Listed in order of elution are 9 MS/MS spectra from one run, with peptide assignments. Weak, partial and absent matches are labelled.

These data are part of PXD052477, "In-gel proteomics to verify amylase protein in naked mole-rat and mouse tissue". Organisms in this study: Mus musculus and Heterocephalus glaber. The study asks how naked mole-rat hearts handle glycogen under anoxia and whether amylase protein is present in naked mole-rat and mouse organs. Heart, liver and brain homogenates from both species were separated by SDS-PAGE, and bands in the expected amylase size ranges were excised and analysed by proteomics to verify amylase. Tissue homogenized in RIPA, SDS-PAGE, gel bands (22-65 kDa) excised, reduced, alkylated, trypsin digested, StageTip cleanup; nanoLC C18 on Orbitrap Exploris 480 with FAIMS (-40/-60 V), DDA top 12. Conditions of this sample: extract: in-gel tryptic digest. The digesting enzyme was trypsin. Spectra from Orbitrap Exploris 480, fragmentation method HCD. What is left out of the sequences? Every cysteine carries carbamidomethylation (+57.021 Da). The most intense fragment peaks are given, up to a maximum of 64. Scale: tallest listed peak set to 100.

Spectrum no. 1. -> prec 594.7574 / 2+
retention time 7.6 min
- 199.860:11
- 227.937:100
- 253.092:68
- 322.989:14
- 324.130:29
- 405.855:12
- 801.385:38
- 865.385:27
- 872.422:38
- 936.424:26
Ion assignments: {"y8": 865.39, "y9": 936.42, "b2": 253.09, "b3": 324.13, "y8-CH4SO": 801.39, "y9-CH4SO": 872.42}
ID: DHAGVM[Oxidation]GESNR
Reliability: tentative, 60%

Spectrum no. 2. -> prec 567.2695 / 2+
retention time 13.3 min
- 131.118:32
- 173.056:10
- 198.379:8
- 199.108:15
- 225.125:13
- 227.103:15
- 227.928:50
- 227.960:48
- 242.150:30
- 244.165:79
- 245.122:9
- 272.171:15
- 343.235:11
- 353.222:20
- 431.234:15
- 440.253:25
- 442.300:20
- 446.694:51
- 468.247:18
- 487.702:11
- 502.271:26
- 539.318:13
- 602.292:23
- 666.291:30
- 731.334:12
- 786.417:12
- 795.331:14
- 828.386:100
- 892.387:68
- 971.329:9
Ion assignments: {"y6": 666.29, "y7": 795.33, "y8": 892.39, "y8^2": 446.69, "b2": 242.15, "b4": 468.25, "y6-CH4SO": 602.29, "y7-CH4SO": 731.33, "y8-CH4SO": 828.39, "b2-NH3": 225.13, "a4": 440.25}
ID: LQPEAGESM[Oxidation]R
Reliability: good, 90%

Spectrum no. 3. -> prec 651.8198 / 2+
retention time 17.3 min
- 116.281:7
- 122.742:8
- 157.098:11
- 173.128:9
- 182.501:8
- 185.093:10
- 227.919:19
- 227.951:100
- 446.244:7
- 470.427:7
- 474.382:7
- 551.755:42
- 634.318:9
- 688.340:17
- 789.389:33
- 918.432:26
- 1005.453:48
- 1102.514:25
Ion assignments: {"y6": 688.34, "y7": 789.39, "y8": 918.43, "y9": 1005.45, "y10": 1102.51, "y10^2": 551.76, "a2": 173.13, "SP-CO internal": 157.10, "SP internal": 185.09}
ID: ISPSETGNQVDR
Reliability: good, 90%

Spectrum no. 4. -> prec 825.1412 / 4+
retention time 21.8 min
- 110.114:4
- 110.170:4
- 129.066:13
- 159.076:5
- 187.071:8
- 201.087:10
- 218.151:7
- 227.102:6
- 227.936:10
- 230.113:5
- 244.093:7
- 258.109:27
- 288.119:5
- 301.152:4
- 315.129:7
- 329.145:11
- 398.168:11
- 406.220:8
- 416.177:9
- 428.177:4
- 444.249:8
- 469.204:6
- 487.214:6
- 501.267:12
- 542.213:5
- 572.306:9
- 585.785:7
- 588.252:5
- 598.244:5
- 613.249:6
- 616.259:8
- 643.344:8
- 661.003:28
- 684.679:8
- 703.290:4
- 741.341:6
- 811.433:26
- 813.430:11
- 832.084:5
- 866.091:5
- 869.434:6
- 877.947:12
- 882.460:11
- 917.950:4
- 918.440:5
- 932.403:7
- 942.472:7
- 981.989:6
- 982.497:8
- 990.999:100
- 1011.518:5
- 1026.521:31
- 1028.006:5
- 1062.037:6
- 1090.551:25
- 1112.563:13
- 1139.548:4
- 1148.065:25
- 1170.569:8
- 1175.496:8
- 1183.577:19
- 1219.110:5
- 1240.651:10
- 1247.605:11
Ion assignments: {"y2": 218.15, "y4": 444.25, "y5": 501.27, "y6": 572.31, "y7": 643.34, "y9": 811.43, "y9^2": 406.22, "y10": 882.46, "y11": 1011.52, "y12": 1112.56, "y13": 1240.65, "y17^2": 813.43, "y18^2": 877.95, "y19^2": 942.47, "y20^2": 991.00, "y20^3": 661.00, "y21^2": 1026.52, "y21^3": 684.68, "y22^2": 1062.04, "y23^2": 1090.55, "y24^2": 1148.07, "y25^2": 1183.58, "y26^2": 1219.11, "y27^2": 1247.61, "y27^3": 832.08, "b2": 129.07, "b3": 258.11, "b4": 329.15, "b5": 416.18, "b6": 487.21, "b7": 616.26, "b8": 703.29, "b11": 932.40, "b14": 1175.50, "y18-NH3^2": 869.43, "y20-H2O^2": 981.99, "y20-NH3^2": 982.50, "y24-NH3^2": 1139.55, "b5-H2O": 398.17, "b6-H2O": 469.20, "b7-H2O": 598.24, "a3": 230.11, "a4": 301.15, "AS internal": 159.08, "GE internal": 187.07, "EA internal": 201.09, "PE internal": 227.10, "ADG internal": 244.09, "EAS internal": 288.12, "GAAD internal": 315.13, "PEEGE internal": 542.21, "PEEGEA internal": 613.25}
ID: AGEASAESTGAADGAAPEEGEAKKTEAPAAAGPEAK
Reliability: firm, 99%

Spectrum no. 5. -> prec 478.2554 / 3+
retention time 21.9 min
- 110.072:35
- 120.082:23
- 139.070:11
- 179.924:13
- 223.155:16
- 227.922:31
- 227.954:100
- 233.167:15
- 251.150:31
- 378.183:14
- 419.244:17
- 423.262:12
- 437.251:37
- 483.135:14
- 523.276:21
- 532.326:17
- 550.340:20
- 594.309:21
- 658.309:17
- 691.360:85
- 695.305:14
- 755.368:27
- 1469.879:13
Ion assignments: {"y5": 658.31, "y6": 755.37, "y6^2": 378.18, "b2": 251.15, "b4": 437.25, "b5": 550.34, "y4-CH4SO": 523.28, "y5-CH4SO": 594.31, "y6-CH4SO": 691.36, "b4-H2O": 419.24, "b5-H2O": 532.33, "a2": 223.16, "imm H": 110.07}
ID: HLVSLQPAQM[Oxidation]HR
Reliability: good, 90%

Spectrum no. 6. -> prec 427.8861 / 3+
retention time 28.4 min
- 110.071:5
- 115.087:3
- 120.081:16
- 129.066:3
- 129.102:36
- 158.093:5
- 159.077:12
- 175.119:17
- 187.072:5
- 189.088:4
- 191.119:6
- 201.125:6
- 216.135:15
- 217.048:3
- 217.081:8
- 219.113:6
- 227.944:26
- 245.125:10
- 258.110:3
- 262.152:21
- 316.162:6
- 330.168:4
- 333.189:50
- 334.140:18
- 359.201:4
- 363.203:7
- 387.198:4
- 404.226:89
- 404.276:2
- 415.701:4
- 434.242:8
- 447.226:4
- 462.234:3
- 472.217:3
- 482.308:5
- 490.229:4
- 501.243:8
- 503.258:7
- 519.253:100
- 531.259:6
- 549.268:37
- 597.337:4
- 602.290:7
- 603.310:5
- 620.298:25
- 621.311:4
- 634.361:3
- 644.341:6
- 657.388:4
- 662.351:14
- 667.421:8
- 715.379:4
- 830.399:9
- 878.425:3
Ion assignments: {"y1": 175.12, "y2": 262.15, "y3": 333.19, "y4": 404.23, "y5": 519.25, "y6": 620.30, "b2": 216.14, "b3": 363.20, "b4": 434.24, "b5": 549.27, "b6": 662.35, "b8": 878.43, "y1-NH3": 158.09, "y2-NH3": 245.13, "y3-NH3": 316.16, "y4-NH3": 387.20, "y5-H2O": 501.24, "y6-H2O": 602.29, "y7-H2O": 715.38, "y8-H2O": 830.40, "y8-H2O^2": 415.70, "b5-H2O": 531.26, "b6-H2O": 644.34, "a6": 634.36, "AS internal": 159.08, "AD internal": 187.07, "TD-CO internal": 189.09, "FA-CO internal": 191.12, "TD internal": 217.08, "FA internal": 219.11, "DAA internal": 258.11, "DLT internal": 330.17, "FAD internal": 334.14, "FADL internal": 447.23, "KFAD internal": 462.23, "imm F": 120.08}
ID: SKFADLTDAASR
Reliability: firm, 99%

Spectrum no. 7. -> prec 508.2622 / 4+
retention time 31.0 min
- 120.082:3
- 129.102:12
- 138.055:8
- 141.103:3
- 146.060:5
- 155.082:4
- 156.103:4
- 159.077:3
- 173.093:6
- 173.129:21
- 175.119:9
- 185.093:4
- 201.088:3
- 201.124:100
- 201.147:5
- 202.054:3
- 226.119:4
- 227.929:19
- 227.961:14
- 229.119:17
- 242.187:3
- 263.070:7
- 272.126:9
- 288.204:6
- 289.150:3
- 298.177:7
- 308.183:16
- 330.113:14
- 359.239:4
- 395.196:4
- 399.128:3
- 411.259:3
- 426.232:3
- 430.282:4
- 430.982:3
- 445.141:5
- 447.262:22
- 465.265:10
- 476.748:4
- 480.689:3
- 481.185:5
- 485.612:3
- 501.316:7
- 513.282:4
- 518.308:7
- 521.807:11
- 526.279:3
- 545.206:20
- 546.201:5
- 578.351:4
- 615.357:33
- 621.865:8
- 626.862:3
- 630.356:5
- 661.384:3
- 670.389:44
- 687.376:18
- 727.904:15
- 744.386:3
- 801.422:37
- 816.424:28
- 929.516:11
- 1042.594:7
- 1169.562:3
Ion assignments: {"y1": 175.12, "y4": 447.26, "y5": 518.31, "y6": 615.36, "y6^2": 308.18, "y7": 744.39, "y8": 801.42, "y9": 929.52, "y9^2": 465.27, "y10": 1042.59, "y10^2": 521.81, "y11^2": 578.35, "y12^2": 621.87, "y13^2": 670.39, "y14^2": 727.90, "y14^3": 485.61, "b2": 229.12, "y10-NH3^2": 513.28, "y13-H2O^2": 661.38, "a2": 201.12, "AS internal": 159.08, "EA-CO internal": 173.09, "PS internal": 185.09, "EA internal": 201.09, "LK internal": 242.19, "M[Oxidation]D internal": 263.07, "PSI internal": 298.18, "PSIL internal": 411.26}
ID: DIEAM[Oxidation]DPSILKGEPASGKR
Reliability: firm, 99%

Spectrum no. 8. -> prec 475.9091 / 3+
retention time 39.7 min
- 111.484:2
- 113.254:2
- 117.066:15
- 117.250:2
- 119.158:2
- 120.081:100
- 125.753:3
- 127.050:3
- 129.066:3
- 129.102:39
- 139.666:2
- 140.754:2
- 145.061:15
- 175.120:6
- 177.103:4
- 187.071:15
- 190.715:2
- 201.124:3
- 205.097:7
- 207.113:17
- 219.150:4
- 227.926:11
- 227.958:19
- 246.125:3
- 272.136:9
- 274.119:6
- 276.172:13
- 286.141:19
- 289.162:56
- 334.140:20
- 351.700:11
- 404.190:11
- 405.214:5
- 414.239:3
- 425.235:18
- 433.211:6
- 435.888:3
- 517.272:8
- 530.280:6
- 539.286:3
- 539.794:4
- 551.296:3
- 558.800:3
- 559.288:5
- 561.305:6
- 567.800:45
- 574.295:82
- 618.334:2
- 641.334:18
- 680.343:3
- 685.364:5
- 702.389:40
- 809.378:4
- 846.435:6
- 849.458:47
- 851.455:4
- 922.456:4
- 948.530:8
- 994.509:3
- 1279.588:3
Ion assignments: {"y1": 175.12, "y2": 289.16, "y3": 404.19, "y4": 517.27, "y5": 574.30, "y6": 702.39, "y6^2": 351.70, "y7": 849.46, "y7^2": 425.24, "y8": 948.53, "y9^2": 539.29, "y10^2": 567.80, "y11^2": 641.33, "b2": 145.06, "y2-NH3": 272.14, "y6-NH3": 685.36, "y9-H2O^2": 530.28, "y10-H2O^2": 558.80, "y10-NH3^2": 559.29, "b2-H2O": 127.05, "b3-H2O": 274.12, "a2": 117.07, "FG-CO internal": 177.10, "GE internal": 187.07, "FG internal": 205.10, "FK internal": 276.17, "GEV internal": 286.14, "FGE internal": 334.14, "FGEV internal": 433.21, "imm F": 120.08}
ID: GSFGEVFKGIDNR
Reliability: firm, 99%

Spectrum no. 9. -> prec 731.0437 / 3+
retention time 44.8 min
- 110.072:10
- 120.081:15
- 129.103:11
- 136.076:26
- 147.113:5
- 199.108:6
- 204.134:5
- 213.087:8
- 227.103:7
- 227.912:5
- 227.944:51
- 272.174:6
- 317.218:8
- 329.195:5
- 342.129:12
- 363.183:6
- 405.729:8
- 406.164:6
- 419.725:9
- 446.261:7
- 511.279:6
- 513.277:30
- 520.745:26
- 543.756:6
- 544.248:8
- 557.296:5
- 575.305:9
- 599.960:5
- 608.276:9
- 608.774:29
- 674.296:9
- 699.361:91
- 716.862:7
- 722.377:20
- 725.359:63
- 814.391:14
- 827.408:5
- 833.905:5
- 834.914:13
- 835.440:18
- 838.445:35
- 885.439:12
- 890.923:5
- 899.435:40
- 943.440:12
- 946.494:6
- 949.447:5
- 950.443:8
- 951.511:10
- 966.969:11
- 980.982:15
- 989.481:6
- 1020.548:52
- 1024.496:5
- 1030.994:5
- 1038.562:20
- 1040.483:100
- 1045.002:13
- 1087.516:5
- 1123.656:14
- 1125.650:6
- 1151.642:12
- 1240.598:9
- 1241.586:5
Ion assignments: {"y2": 272.17, "y3": 329.20, "y6": 699.36, "y7": 814.39, "y8": 943.44, "y9": 1040.48, "y9^2": 520.75, "y11": 1240.60, "b5": 513.28, "b7": 725.36, "b7^2": 363.18, "b8": 838.45, "b8^2": 419.73, "b10": 1038.56, "b11": 1151.64, "b10-H2O": 1020.55, "a11": 1123.66, "PE-CO internal": 199.11, "PD internal": 213.09, "PE internal": 227.10, "PED internal": 342.13}
ID: RTSPAPDILSLPEDPCLGPR
Reliability: firm, 99%